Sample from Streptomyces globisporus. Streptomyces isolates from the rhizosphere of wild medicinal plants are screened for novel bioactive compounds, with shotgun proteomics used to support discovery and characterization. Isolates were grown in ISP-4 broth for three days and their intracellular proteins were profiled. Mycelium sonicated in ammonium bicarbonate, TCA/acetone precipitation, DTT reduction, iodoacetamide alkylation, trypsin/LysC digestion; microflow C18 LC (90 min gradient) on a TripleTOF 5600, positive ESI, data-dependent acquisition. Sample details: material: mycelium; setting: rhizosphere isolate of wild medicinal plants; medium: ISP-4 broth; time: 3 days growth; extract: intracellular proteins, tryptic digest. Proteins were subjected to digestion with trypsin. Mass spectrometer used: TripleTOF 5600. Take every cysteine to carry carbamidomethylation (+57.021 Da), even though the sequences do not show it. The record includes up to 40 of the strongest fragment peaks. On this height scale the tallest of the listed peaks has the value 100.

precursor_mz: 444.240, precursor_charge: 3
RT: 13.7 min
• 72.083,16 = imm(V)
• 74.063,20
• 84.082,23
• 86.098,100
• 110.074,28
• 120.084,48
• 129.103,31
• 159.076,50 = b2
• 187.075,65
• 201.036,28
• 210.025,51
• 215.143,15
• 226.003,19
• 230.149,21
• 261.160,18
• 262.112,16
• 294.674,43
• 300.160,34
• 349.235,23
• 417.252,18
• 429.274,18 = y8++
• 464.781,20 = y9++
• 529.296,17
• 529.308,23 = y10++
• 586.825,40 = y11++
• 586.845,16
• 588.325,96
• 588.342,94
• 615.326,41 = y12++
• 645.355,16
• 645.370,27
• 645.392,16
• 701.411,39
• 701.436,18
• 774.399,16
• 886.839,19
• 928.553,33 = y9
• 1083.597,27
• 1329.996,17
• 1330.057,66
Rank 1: TGDEATGVAVVRR
Conf.: 0.90
Runners-up: none in contention
PTMs: none
Calculated monoisotopic mass: 1329.7001 Da
Intensity explained: 18%
Backbone bonds with an ion: 5 of 12
Measured neutral mass: 1329.698 Da